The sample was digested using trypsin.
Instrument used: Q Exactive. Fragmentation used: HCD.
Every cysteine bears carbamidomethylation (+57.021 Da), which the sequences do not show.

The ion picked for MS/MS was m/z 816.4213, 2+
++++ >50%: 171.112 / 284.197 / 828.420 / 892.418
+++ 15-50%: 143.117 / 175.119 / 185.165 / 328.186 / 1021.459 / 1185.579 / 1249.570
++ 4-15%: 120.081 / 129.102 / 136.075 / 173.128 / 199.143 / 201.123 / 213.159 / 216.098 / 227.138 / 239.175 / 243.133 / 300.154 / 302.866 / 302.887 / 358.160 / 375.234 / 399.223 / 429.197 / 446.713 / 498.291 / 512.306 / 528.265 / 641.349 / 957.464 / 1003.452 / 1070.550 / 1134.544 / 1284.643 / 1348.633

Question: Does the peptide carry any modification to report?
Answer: Yes, it is modified: oxidation on M11.

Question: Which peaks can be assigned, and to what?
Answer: 175.12 -> y_1 +R; 375.23 -> y_3 +SI; 892.42 -> y_8; 446.71 -> y_8++; 1021.46 -> y_9 +E; 1134.54 -> y_10 +L; 1249.57 -> y_11 +D; 1348.63 -> y_12 +V; 171.11 -> b_2 +AV; 284.20 -> b_3 +L; 498.29 -> b_5 +VD; 828.42 -> y_8-CH4SO; 957.46 -> y_9-CH4SO; 1003.45 -> y_9-H2O; 1070.55 -> y_10-CH4SO; 1185.58 -> y_11-CH4SO; 1284.64 -> y_12-CH4SO; 143.12 -> a_2; 173.13 -> int SI-CO; 185.17 -> int VL-CO; 201.12 -> int SI; 213.16 -> int VL; 243.13 -> int LE; 328.19 -> int LVD; 358.16 -> int DLE

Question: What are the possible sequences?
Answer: AVLVDLEPGTM(ox)DSIR (0.99)

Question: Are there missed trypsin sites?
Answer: Zero missed sites.

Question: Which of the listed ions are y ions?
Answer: y1, y3, y8, y9, y10, y11 and y12.